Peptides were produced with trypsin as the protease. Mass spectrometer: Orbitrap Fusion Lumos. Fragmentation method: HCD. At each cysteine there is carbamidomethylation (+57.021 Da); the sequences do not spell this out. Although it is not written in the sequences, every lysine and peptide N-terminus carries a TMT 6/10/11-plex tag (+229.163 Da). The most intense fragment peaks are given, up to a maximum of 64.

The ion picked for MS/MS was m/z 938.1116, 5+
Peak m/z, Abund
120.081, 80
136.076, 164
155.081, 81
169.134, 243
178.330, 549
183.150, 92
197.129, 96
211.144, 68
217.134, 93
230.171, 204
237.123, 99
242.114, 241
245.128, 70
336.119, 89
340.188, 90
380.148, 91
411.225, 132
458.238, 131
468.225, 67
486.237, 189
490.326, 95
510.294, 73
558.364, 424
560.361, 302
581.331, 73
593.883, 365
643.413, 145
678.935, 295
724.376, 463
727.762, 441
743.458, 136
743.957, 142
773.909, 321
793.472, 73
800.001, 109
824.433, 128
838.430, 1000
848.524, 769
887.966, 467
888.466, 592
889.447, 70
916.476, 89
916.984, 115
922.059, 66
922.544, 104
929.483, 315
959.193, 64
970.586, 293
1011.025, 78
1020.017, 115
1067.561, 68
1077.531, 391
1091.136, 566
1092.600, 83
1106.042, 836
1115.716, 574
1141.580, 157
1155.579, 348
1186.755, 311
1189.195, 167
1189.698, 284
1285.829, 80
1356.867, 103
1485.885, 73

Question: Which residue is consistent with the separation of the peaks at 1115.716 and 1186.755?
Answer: The two peaks differ by 71.039; this matches alanine (A), residue mass 71.037.

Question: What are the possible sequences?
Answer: FLPREEGPYEVEVTYDGVPVPGSPFPLEAVAPTKPSK (confidence 99%)

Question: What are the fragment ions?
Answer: {"immonium F": 120.081, "immonium Y": 136.076, "int. GP": 155.081, "int. VP-CO": 169.134, "int. LP-CO": 183.150, "int. VP": 197.129, "int. LP": 211.144, "int. PF-CO": 217.134, "tag ion": 230.171, "int. PGS": 242.114, "int. PF": 245.128, "int. YDG": 336.119, "int. PLE": 340.188, "int. TYD": 380.148, "int. PLEA": 411.225, "int. PGSPF": 486.237, "b2": 490.326, "int. PLEAV": 510.294, "y6^2+": 558.364, "y3": 560.361, "int. PLEAVA": 581.331, "y7^2+": 593.883, "y8^2+": 643.413, "y9^2+": 678.935, "b10^2+": 724.376, "y17^3+": 727.762, "y10^2+": 743.458, "y10^2+ M+1": 743.957, "b11^2+": 773.909, "y11^2+": 800.001, "b12^2+": 838.430, "y12^2+": 848.524, "b13^2+": 887.966, "b13^2+ M+1": 888.466, "y13^2+": 922.059, "b14-H2O^2+": 929.483, "y14^2+": 970.586, "b15-H2O^2+": 1011.025, "b15^2+": 1020.017, "b16^2+": 1077.531, "y17^2+": 1091.136, "b17^2+": 1106.042, "y6": 1115.716, "b18^2+": 1155.579, "y7": 1186.755, "y19^2+": 1189.195, "y19^2+ M+1": 1189.698, "y8": 1285.829, "y9": 1356.867}

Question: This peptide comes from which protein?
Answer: Filamin-A (FLNA, P21333), residues 1033 to 1069.

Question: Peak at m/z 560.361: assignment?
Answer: The peak at m/z 560.361 is y3: the last 3 residues (PSK), charge 1+.

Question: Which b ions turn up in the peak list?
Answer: b2, b10, b11, b12, b13, b15, b16, b17 and b18.

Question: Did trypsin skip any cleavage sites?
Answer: Missed cleavages: 1; C-terminal to R4.